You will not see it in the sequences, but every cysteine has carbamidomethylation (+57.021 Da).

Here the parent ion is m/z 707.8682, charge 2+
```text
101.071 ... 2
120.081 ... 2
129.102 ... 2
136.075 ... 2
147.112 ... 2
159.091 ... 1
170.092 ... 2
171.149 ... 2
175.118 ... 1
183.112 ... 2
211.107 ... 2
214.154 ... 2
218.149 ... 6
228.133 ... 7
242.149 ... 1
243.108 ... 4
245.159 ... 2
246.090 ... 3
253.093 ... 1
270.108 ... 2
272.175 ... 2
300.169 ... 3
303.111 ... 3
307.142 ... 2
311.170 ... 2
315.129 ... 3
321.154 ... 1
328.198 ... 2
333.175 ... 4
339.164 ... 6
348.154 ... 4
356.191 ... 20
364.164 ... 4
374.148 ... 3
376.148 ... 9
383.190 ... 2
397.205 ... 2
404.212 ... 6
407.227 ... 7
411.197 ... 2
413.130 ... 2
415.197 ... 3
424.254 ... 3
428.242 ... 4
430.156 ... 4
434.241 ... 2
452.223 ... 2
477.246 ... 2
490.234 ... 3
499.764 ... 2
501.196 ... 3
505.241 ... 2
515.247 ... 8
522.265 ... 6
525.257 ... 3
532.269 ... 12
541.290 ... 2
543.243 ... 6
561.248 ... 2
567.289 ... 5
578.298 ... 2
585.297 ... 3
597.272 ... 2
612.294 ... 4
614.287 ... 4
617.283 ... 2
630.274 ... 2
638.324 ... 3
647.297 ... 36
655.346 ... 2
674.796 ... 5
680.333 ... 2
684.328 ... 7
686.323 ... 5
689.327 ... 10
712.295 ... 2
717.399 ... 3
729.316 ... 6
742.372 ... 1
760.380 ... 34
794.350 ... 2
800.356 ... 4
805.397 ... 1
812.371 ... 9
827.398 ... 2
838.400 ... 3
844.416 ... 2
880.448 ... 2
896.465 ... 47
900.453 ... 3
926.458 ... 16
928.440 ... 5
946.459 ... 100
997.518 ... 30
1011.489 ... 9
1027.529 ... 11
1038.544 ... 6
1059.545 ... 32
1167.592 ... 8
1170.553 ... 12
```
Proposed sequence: LNQIWIDQADAK [99%]
Formula: C63H99N17O20 | Cleavages seen: 10 of 11 | Protein: glutamate--tRNA ligase (A6XGW7) | Position in protein: 42-53 | Observed mass: 1413.722 Da
Assigned peaks:
ion	m/z
imm Q	101.071
y1-H2O	129.102
y1	147.112
imm W	159.091
b2-NH3	211.107
internal QI-CO	214.154
y2	218.149
b2	228.133
internal QI	242.149
internal NQ	243.108
internal IW-CO	272.175
internal IW	300.169
internal DQA	315.129
a3	328.198
y3	333.175
b3-NH3	339.164
b3	356.191
y4	404.212
internal WID	415.197
internal DQAD	430.156
y5-NH3	515.247
y5	532.269
y10-H2O²⁺	585.297
y6-NH3	630.274
b5-NH3	638.324
y6	647.297
y7-H2O	742.372
y7	760.380
y8	946.459
y9	1059.545

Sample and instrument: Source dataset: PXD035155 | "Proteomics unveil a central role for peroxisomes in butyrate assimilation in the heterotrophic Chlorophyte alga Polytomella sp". In terms of species, the sample is from Polytomella sp. SAG 198.80. Sample details: strain: SAG 198.80; material: cells; medium: HBP medium with butyrate (1 gC/L); time: exponential growth phase. The peptides result from digestion with trypsin. Analysis was carried out on Q Exactive HF.